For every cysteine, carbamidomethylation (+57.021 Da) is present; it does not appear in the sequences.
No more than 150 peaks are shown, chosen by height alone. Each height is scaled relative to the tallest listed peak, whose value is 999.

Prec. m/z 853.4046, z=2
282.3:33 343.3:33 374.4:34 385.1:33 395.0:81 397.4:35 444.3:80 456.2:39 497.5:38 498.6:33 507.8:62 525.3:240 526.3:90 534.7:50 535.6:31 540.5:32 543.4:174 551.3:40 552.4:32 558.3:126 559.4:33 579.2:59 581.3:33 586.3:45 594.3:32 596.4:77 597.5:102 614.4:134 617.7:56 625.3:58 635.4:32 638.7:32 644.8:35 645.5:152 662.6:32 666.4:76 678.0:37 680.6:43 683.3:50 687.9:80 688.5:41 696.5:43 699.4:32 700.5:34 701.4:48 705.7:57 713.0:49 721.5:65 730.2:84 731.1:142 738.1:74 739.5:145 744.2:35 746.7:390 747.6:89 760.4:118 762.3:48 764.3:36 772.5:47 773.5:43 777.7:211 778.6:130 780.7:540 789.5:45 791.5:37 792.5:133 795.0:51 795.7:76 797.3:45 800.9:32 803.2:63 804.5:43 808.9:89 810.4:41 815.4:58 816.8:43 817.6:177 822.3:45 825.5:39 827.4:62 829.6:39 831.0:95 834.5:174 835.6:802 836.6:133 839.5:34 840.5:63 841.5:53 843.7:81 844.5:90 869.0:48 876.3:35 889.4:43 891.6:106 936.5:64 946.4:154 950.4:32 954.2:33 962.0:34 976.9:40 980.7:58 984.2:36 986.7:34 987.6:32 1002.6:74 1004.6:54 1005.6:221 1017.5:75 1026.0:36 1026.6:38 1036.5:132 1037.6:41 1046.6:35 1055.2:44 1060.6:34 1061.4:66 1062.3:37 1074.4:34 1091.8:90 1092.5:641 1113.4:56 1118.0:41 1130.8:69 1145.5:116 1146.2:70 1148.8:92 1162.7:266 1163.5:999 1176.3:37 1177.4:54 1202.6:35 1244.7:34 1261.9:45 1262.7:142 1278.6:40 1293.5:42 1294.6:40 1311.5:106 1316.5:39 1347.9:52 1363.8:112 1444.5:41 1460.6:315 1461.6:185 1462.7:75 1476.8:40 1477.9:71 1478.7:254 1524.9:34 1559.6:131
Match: NIDTVASNMDSYLEK[+6.0201], probability 99%
Calculated mass: 1704.7972 Da | Explained intensity: 34% | Backbone bonds with an ion: 12 of 14 | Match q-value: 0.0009 | Protein match: Midasin (MDN1, Q12019) | Organism: Saccharomyces cerevisiae | Order not shown by the fragments: N1-I2, E14-K15
Annotation: 282.3 y2, 343.3 b3, 444.3 b4, 525.3 b5-H2O, 543.4 b5, 558.3 y4, 559.4 y4 M+1, 586.3 a6, 596.4 b6-H2O, 597.5 b6-NH3, 614.4 b6, 645.5 y5, 701.4 b7, 731.1 y13-H2O^2, 760.4 y6, 815.4 b8, 844.5 p-H2O^2, 891.6 y7, 946.4 b9, 1005.6 y8, 1092.5 y9, 1145.5 y10-H2O, 1148.8 b11, 1163.5 y10, 1244.7 y11-H2O, 1262.7 y11, 1293.5 b12-H2O, 1311.5 b12, 1363.8 y12, 1478.7 y13

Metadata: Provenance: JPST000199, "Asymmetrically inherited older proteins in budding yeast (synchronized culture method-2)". The material is from Saccharomyces cerevisiae. Sample details: run type: fraction series; material: mother cells; time: one synchronized cell cycle from virgin G1 cells; fraction: 2. The proteins underwent trypsin digestion. MS instrument: LTQ Orbitrap. Fragment m/z values are accurate only to about 0.5.